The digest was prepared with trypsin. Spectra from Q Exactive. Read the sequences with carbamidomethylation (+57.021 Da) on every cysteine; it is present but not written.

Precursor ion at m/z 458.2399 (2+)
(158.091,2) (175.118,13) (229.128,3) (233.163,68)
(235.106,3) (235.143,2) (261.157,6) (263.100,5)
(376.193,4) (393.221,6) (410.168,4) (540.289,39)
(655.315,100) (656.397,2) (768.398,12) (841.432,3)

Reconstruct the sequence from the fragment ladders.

From precursor m/z 458.2399 and charge 2+, the neutral mass comes to 914.465 Da.

Beginning at water plus a proton (19.018), read the y ions from the C-terminus:
y1 175.118: +156.100 = R
y3 393.221: +218.103 = possibly A + F (order not shown)
y4 540.289: +147.068 = F
y5 655.315: +115.026 = D
y6 768.398: +113.083 = L/I
MH+ minus the last y ion: 147.07 = F

The steps fix FLDF[218.103 Da]R, where a mass stands for residues that they leave open. I and L are not distinguished.

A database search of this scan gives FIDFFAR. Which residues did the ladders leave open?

Gap 218.103 -> FA (218.106)
The peptide's calculated mass is 914.465 Da.

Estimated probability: 0.99
Ion assignments: 175.118 y1; 393.221 y3; 540.289 y4; 655.315 y5; 768.398 y6; 261.157 b2; 158.091 y1-NH3; 229.128 y2-NH3; 376.193 y3-NH3; 233.163 a2; 235.106 DF-CO internal; 263.100 DF internal; 410.168 DFF internal